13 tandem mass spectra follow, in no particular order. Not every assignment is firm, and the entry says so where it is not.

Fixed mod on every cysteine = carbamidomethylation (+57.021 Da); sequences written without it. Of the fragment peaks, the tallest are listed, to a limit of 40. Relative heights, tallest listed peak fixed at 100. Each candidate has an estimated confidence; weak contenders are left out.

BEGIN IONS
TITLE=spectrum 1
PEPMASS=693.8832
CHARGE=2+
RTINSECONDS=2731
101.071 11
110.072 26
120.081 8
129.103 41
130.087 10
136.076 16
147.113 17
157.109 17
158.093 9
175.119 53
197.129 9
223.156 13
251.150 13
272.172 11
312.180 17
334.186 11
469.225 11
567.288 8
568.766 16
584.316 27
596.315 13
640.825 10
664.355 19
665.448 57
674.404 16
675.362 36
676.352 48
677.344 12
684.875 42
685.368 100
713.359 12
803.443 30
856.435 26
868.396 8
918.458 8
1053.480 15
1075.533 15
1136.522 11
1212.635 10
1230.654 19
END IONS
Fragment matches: 175.119 is y1, 674.404 is y6, 803.443 is y7, 1230.654 is y11, 584.316 is b5, 713.359 is b6, 1212.635 is b11, 157.109 is y1-H2O, 158.093 is y1-NH3, 567.288 is b5-NH3, 684.875 is precursor-H2O 2+, 685.368 is precursor-NH3 2+, 120.081 is imm(F)
Peptide call: RPSKDEPLFAAR
Confidence: 0.90
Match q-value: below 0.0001
Organism: Homo sapiens

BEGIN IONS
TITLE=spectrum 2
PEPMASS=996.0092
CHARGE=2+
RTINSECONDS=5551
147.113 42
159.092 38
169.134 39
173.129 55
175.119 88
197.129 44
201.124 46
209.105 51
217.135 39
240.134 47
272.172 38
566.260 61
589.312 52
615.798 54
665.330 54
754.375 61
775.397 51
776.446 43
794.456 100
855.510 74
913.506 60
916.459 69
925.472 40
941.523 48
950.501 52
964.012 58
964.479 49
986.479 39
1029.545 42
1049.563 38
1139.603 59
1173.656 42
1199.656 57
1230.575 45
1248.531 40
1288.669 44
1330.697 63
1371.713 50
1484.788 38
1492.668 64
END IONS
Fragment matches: 175.119 is y1, 776.446 is y7, 913.506 is y8, 1173.656 is y10, 1288.669 is y11, 209.105 is b2, 964.012 is precursor-CH4SO 2+
Peptide call: AHSFLM(+15.99)DFIHQVGLFGR
Confidence: 0.90
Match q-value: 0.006
Organism: Homo sapiens

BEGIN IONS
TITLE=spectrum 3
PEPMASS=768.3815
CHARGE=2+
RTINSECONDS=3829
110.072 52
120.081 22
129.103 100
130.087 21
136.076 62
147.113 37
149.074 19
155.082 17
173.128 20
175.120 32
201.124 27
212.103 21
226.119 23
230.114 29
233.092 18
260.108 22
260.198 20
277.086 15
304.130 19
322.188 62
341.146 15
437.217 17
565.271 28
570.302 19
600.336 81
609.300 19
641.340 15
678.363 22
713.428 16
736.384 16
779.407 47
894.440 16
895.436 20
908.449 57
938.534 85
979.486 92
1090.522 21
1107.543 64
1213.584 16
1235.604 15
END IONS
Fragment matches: 147.113 is y1, 260.198 is y2, 600.336 is y5, 713.428 is y6, 938.534 is y8, 129.103 is y1-H2O, 130.087 is y1-NH3, 233.092 is b2-H2O, 304.130 is b3-H2O, 341.146 is internal PQD, 136.076 is imm(Y)
Peptide call: YSAEM(+15.99)PQLPQDLK
Confidence: 0.90
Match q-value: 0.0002
Organism: Homo sapiens

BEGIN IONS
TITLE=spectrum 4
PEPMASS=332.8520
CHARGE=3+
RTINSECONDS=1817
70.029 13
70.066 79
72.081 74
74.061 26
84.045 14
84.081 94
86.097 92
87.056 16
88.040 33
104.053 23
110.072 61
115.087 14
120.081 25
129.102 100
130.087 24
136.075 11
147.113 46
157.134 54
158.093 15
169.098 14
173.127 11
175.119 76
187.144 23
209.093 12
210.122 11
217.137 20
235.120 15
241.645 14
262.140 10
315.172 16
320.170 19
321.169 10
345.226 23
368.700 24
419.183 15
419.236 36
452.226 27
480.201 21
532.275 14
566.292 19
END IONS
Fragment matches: 175.119 is y1, 419.236 is y3, 210.122 is y3 2+, 158.093 is y1-NH3, 320.170 is y5-H2O 2+, 368.700 is y6-H2O 2+, 87.056 is a1, 70.066 is imm(P), 74.061 is imm(T), 84.081 is imm(K-NH3), 110.072 is imm(H), 120.081 is imm(F)
Peptide call: NKPHTPFR
Confidence: 0.65

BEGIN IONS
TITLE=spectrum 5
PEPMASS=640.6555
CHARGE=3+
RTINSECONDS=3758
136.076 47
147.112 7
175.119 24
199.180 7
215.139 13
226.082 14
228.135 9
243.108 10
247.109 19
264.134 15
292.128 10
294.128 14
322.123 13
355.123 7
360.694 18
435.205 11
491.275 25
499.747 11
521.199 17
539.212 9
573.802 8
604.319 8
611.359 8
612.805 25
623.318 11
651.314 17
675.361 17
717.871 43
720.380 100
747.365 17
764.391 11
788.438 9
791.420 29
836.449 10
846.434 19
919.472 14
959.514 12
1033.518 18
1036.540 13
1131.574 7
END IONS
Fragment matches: 175.119 is y1, 499.747 is y8 2+, 612.805 is y10 2+, 717.871 is y12 2+, 226.082 is b2-H2O, 355.123 is b3-H2O
Peptide call: ENELPLPEPEEQSRPR
Confidence: 0.90
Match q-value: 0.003
Organism: Homo sapiens

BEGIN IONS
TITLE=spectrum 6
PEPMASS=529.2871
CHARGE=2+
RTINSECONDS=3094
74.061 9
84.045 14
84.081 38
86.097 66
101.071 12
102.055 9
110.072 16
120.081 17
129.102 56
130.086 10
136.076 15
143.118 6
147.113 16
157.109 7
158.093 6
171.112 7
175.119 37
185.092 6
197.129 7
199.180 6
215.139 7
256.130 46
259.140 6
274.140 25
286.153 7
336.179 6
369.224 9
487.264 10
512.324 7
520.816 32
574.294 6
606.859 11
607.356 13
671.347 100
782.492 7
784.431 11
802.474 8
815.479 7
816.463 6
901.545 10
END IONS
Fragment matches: 175.119 is y1, 487.264 is y5, 574.294 is y6, 671.347 is y7, 336.179 is y7 2+, 784.431 is y8, 274.140 is b3, 157.109 is y1-H2O, 158.093 is y1-NH3, 286.153 is y3-NH3, 256.130 is b3-H2O, 185.092 is internal PS, 86.097 is imm(L/I)
Peptide call: SSVLPSPSAGR
Confidence: 0.99
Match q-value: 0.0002
Organism: Homo sapiens

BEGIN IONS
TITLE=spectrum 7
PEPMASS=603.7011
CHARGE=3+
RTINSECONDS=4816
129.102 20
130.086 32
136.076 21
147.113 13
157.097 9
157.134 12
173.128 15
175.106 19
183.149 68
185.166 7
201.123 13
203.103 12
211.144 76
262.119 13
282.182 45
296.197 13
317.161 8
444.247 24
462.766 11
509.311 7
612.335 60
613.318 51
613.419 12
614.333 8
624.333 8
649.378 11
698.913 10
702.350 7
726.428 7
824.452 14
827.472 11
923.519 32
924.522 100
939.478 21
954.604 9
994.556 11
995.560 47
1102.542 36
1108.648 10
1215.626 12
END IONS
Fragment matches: 147.113 is y1, 954.604 is y8, 649.378 is y12 2+, 698.913 is y13 2+, 201.123 is b2, 129.102 is y1-H2O, 130.086 is y1-NH3, 296.197 is b3-H2O, 173.128 is a2
Peptide call: VTLVVGASQDIIPQLKK
Confidence: 0.90
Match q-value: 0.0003
Organism: Homo sapiens

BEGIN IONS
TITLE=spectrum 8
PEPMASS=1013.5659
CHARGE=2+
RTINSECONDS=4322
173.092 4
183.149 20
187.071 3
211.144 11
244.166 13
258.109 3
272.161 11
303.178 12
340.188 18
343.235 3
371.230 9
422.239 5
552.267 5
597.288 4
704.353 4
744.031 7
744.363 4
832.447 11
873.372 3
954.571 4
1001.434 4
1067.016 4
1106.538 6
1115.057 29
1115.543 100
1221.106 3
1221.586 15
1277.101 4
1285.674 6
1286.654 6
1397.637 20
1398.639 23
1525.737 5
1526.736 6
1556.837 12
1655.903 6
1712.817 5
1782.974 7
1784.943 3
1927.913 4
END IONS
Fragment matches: 244.166 is y2, 343.235 is y3, 954.571 is y8, 1285.674 is y11, 1556.837 is y14, 1655.903 is y15, 173.092 is b2, 272.161 is b3, 371.230 is b4, 1782.974 is b17
Peptide call: TAVVVGTITDDVRVQEVPK
Confidence: 0.90
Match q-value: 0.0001
Organism: Homo sapiens

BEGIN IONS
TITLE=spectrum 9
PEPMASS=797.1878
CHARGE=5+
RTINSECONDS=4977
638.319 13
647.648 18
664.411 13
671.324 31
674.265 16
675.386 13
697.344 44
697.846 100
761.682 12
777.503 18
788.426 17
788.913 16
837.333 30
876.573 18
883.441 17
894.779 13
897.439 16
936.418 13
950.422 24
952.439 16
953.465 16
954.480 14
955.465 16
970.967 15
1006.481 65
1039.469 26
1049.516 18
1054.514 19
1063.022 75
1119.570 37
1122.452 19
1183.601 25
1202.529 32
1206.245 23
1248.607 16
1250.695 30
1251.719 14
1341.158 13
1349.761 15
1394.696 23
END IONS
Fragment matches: 952.439 is y8, 1039.469 is y9, 1202.529 is y10, 897.439 is b14 2+, 970.967 is b15 2+, 647.648 is b15 3+, 1006.481 is b16 2+, 671.324 is b16 3+, 1063.022 is b17 2+, 1119.570 is b18 2+, 1183.601 is b19 2+, 1341.158 is b22 2+, 1206.245 is b30 3+, 1054.514 is b17-NH3 2+
Peptide call: EFYHEVHRPSHFLNFALLQEGEVYSADREDLYA
Confidence: 0.90
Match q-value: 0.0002
Organism: Homo sapiens

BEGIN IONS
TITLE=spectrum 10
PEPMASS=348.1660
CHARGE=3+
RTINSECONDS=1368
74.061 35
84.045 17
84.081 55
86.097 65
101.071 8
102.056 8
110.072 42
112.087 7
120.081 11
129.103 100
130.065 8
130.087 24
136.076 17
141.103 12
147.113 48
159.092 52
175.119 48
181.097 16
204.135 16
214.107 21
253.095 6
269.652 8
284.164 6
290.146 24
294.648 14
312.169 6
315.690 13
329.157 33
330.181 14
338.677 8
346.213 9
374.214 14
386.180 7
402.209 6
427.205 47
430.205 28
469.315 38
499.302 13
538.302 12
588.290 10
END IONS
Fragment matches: 175.119 is y1, 290.146 is y2, 427.205 is y3, 214.107 is y3 2+, 329.157 is b3, 430.205 is b4, 402.209 is a4, 74.061 is imm(T), 110.072 is imm(H), 112.087 is imm(R-NH3), 159.092 is imm(W)
Peptide call: RGDTWHDR
Confidence: 0.99
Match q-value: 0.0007
Organism: Homo sapiens

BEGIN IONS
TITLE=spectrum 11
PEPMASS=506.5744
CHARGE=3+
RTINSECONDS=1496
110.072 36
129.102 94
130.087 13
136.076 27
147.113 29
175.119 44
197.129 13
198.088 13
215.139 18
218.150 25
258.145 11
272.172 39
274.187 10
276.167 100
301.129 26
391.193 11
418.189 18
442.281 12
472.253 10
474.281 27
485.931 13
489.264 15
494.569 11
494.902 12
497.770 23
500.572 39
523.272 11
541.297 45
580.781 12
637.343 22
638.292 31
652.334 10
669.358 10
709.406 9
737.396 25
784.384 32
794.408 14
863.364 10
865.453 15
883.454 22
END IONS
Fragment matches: 175.119 is y1, 474.281 is y4, 637.343 is y5, 523.272 is y8 2+, 580.781 is y9 2+, 638.292 is y10 2+, 863.364 is b7-H2O, 215.139 is a2, 500.572 is precursor-H2O 3+, 110.072 is imm(H), 136.076 is imm(Y)
Peptide call: ELDDRDHYGNKR
Confidence: 0.99
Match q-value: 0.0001
Organism: Homo sapiens

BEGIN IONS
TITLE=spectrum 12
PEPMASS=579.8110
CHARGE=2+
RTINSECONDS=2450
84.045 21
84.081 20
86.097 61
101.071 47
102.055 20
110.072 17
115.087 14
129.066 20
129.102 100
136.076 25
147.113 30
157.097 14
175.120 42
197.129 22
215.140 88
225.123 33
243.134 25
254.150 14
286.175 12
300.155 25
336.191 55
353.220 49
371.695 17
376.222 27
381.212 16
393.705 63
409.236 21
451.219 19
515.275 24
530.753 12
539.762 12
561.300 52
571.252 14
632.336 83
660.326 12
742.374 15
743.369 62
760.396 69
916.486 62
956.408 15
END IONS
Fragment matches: 147.113 is y1, 376.222 is y3, 561.300 is y5, 632.336 is y6, 760.396 is y7, 916.486 is y9, 243.134 is b2, 300.155 is b3, 129.102 is y1-H2O, 743.369 is y7-NH3, 371.695 is y7-H2O 2+, 225.123 is b2-H2O, 381.212 is b4-H2O, 102.055 is a1, 215.140 is a2, 129.066 is internal AG, 157.097 is internal GV, 84.045 is imm(E-H2O), 84.081 is imm(K-NH3), 86.097 is imm(L/I), 101.071 is imm(Q)
Peptide call: ELGVQAGQTQK
Confidence: 0.99
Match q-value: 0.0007
Organism: Homo sapiens

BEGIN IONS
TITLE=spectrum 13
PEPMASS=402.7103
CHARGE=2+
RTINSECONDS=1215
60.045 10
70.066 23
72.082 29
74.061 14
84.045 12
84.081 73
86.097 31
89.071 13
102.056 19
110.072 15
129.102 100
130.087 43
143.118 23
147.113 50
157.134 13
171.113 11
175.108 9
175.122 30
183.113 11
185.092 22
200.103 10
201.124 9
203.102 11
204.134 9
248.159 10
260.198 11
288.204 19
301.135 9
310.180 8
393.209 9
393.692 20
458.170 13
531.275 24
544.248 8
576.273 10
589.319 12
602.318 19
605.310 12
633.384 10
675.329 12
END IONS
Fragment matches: 147.113 is y1, 204.134 is y2, 531.275 is y5, 602.318 is y6, 203.102 is b2, 129.102 is y1-H2O, 130.087 is y1-NH3, 185.092 is b2-H2O, 74.061 is a1, 175.108 is a2, 70.066 is imm(P), 84.045 is imm(E-H2O), 84.081 is imm(K-NH3), 102.056 is imm(E)
Peptide call: TTAPTEGK
Confidence: 0.98
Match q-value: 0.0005
Organism: Homo sapiens

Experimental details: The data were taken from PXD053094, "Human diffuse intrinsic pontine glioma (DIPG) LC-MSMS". The sample analysed here came from Homo sapiens. Sample conditions: material: anti-Flag immunoprecipitate from whole-cell lysate; extract: Flag affinity pull-down, SDS-PAGE gel bands. Enzyme: trypsin. Which instrument and fragmentation? Q Exactive HF and HCD.